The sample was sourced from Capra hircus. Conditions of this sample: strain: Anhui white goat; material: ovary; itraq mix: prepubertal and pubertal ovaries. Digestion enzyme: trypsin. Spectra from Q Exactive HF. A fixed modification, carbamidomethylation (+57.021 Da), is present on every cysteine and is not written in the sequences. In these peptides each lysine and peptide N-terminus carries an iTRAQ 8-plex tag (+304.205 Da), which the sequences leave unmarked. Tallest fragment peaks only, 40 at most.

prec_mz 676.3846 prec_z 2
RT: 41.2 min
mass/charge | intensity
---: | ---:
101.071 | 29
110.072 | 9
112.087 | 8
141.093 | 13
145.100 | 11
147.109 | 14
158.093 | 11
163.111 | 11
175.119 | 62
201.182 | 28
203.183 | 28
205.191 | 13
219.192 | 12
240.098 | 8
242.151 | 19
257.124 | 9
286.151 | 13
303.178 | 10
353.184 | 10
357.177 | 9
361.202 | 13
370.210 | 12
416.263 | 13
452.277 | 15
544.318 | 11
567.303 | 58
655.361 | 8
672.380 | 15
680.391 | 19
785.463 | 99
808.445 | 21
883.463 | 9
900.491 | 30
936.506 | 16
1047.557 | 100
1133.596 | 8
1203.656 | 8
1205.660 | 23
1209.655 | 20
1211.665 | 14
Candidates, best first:
#1 FDLQQLQR - high, 99%
PTMs: only the fixed ones; Calculated mass: 1350.7563 Da; Matched intensity: 59%; Bonds covered: 7 of 7; Protein: Protein CASP (CUX1, A0A452DYV0); Residues: 15-22; Neutral mass: 1350.755 Da; Order taken from the database: none
Ion assignments:
101.071: immonium Q
112.087: immonium R-NH3
158.093: y1-NH3
175.119: y1
242.151: int(LQ)
257.124: int(QQ)
286.151: y2-NH3
303.178: y2
357.177: int(DLQ)
370.210: int(LQQ)
416.263: y3
452.277: b1
544.318: y4
567.303: b2
655.361: y5-NH3
672.380: y5
680.391: b3
785.463: y6
808.445: b4
883.463: y7-NH3
900.491: y7
936.506: b5